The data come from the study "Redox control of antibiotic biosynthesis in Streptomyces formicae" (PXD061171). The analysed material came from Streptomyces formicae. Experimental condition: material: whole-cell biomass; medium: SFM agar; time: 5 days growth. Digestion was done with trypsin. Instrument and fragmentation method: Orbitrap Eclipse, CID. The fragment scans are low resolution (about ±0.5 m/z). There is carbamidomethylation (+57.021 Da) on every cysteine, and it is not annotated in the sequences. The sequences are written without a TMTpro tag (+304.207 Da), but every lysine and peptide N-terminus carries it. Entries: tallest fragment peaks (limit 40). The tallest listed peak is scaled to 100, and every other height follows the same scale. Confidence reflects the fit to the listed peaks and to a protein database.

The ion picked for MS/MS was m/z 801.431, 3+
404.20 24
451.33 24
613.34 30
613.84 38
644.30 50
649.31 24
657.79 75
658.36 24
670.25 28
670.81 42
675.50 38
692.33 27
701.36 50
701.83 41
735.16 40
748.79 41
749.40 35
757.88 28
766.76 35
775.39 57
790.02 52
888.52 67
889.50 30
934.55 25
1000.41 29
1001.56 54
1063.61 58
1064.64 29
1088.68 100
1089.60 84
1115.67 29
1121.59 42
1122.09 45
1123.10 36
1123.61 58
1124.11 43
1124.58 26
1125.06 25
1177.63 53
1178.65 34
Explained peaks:
613.34	y11++
649.31	b11-H2O++ or b11-NH3++
657.79	b11++
670.81	y13++
675.50	b4
692.33	b12-H2O++
701.36	b12++
735.16	y14++
757.88	b13++
888.52	y8
889.50	y8 M+1
934.55	b7
1000.41	y20++
1001.56	y9
1063.61	b8
1064.64	b8 M+1
1088.68	y10
1089.60	y10 M+1
1177.63	b10
1178.65	b10 M+1
Matches:
#1 VASLMGAEGGHSINNSLATLR (prob. 90%)
Modifications: only the fixed ones
Molecular formula: C95[13C]7H173N29[15N]2O33S
Protein: Putative dipeptidase (KY5_3220c, A0A291Q9J8)
Residues: 118-138
Organism: Streptomyces formicae
Order not shown by the fragments: A2-L4, M5-A7, N14-R21